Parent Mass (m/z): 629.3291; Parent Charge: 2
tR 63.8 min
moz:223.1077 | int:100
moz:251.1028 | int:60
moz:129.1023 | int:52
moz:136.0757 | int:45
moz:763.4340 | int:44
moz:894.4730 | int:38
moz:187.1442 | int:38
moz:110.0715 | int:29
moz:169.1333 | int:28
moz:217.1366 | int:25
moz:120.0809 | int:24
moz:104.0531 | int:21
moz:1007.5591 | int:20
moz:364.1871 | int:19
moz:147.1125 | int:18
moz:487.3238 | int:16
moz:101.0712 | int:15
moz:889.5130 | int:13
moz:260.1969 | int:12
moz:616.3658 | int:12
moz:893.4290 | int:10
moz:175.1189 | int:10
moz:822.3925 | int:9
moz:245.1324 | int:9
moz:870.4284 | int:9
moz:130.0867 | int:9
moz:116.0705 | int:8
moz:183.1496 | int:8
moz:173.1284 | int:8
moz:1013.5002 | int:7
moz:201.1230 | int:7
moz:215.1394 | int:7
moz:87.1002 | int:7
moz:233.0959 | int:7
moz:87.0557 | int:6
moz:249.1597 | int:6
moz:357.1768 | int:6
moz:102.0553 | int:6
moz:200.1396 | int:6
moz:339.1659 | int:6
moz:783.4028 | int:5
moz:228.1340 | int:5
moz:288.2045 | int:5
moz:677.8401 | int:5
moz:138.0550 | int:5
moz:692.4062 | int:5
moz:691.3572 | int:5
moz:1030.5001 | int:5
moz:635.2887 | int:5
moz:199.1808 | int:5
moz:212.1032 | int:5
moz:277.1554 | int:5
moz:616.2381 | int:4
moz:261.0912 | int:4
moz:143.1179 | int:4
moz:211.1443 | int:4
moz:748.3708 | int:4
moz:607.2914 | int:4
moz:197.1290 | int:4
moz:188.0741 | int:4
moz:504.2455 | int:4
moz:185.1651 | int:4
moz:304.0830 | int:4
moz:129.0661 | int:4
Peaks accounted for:
imm(E)	102.0553
imm(M)	104.0531
imm(F)	120.0809
y1-H2O	129.1023
y1-NH3	130.0867
imm(Y)	136.0757
y1	147.1125
internal LM-CO	217.1366
a2	223.1077
internal GGI	228.1340
internal LM	245.1324
internal YL-CO	249.1597
b2	251.1028
y2	260.1969
internal YL	277.1554
internal EGGI	357.1768
b3	364.1871
y5	487.3238
y6	616.3658
y7	763.4340
y8	894.4730
y9	1007.5591
Shortlist:
1. SYLMFEGGILK [99%]
Modified residues: none
Chemical formula: C59H92N12O16S
Precursor mass error: -3.1 ppm
Matched intensity: 62%
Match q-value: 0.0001
Neutral mass: 1256.644 Da

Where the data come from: Material from Maribacter sp. MAR_2009_72 was analysed. The sample: strain: MAR_2009_72 (DSM 29384); material: cells; medium: HaHa_100V with 0.3 g/L casamino acids; treatment: galactose; dose: 2 g/L; time: harvest at OD600 0.25. Proteins were subjected to digestion with trypsin. Peptides were fragmented with HCD and the spectra were recorded on Q Exactive HF.